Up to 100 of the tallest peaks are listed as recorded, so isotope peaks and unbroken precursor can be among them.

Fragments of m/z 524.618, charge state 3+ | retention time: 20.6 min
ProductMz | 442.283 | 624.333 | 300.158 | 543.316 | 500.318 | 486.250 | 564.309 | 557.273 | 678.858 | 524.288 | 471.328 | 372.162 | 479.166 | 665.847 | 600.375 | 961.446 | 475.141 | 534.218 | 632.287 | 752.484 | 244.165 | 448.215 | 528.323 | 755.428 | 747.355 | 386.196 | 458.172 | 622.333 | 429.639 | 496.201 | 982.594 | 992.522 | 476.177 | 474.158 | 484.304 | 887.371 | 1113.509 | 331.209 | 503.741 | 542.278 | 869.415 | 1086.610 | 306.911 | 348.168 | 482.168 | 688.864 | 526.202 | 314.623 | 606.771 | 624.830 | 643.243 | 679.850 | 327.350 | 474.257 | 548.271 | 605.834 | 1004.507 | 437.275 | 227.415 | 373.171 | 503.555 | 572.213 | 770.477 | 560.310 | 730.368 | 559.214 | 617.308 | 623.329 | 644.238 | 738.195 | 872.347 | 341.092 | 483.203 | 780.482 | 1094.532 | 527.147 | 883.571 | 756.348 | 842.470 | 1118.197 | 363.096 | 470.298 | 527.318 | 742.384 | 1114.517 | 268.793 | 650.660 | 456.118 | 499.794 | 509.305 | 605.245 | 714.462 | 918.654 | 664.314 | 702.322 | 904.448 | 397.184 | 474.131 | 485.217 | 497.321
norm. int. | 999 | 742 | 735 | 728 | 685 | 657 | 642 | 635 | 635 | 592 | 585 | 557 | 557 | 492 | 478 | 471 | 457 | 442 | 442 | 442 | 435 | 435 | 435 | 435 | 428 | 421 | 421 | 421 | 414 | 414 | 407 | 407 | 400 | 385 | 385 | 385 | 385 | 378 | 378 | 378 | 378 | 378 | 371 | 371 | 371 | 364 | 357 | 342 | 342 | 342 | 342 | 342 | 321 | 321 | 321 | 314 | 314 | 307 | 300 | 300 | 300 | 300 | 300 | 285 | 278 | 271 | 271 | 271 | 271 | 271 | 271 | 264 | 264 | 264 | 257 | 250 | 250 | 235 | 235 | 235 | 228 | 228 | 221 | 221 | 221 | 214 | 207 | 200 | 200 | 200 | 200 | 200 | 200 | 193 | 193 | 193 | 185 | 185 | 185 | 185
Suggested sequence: VVQC[+57.0215]SDLGLEKVPK
Probability: 0.90
Other possibilities: none found
Elemental formula: C68H118N18O22S
Theoretical neutral mass: 1570.8389 Da
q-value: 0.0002
Observed mass: 1570.832 Da
Residues whose order the peaks leave open: V1-Q3, G8-L9, K11-V12, P13-K14
Explained peaks:
442.283  y8(2+)
543.316  y10(2+)
678.858  y12-17(2+)
471.328  y4
600.375  y5
244.165  y2
770.477  y7
623.329  y11(2+)
883.571  y8
499.794  y9(2+)

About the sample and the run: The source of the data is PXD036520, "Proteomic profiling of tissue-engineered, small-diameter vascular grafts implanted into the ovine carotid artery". Organism of origin: Ovis aries. Peptides were generated by digestion with trypsin. Acquisition instrument: timsTOF Pro.